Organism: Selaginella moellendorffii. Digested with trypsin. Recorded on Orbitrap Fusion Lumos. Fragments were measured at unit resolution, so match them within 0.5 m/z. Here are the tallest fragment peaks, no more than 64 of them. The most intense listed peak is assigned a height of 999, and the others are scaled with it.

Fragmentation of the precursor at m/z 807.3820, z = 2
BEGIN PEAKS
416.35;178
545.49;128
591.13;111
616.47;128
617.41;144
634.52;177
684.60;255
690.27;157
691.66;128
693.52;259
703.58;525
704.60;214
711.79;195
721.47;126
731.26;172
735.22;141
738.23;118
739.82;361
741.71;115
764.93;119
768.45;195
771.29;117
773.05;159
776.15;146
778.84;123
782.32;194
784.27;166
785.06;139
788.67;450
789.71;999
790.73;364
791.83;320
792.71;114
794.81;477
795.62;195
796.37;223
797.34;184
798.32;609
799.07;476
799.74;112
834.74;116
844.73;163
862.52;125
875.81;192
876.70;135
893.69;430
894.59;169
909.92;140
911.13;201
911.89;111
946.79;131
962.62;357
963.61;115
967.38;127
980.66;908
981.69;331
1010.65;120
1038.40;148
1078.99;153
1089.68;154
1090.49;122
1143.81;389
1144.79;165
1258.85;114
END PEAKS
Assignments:
416.35: y4
545.49: y5 +E
703.58: y7 +GT
893.69: y8 +W(kyn)
980.66: y9 +S
1143.81: y10 +Y
634.52: b6
721.47: b7 +S
616.47: b6-H2O
617.41: b6-NH3
693.52: y13++ or a7
798.32: precursor-H2O++
704.60: y7 isotope
894.59: y8 isotope
981.69: y9 isotope
1144.79: y10 isotope
Interpretation: LDAGNYSW(kyn)GTEAVAR
Conf.: high
Modified residues: oxidation to kynurenine on W8 | Mass error: +0.8 ppm | Explained intensity: 33% | Bond coverage: 6 of 14 | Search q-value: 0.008 | From protein: 40S ribosomal protein S8 (SELMODRAFT_101634, D8QYB4) | Protein positions: 59-73 | Species: Selaginella moellendorffii | Residues whose order the peaks leave open: L1-N5, G9-T10, A12-R15